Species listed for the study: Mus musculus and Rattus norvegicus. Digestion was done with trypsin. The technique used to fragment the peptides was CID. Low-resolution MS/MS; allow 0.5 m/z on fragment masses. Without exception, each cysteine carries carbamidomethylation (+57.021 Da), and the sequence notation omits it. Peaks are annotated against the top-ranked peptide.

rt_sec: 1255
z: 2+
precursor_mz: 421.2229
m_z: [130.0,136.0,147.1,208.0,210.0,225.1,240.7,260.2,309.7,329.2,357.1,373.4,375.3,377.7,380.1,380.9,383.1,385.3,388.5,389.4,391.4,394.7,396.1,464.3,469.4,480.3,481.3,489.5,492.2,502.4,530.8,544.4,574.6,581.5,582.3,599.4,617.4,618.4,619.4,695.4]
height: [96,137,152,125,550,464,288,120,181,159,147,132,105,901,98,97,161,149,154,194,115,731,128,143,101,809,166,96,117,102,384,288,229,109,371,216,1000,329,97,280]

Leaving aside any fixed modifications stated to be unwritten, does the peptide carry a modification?
Yes, list formylation on S3.

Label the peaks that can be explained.
147.1 is y1 +K, 260.2 is y2 +L, 373.4 is y3 +L, 502.4 is y4 +E, 617.4 is y5 +S(fo), 377.7 is y6(2+) +H, 225.1 is b2 +SH, 582.3 is b5 +S(fo)EL, 695.4 is b6 +L, 599.4 is y5-18, 618.4 is y5 M+1

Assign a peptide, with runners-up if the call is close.
SHS(fo)ELLK
Match confidence: 85%

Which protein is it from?
Voltage-dependent calcium channel gamma-3 subunit (Cacng3, Q9JJV5, Mus musculus), residues 211 to 217; the same sequence is also encoded elsewhere (other genes: 1).

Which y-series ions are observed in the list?
y1, y2, y3, y4, y5 and y6.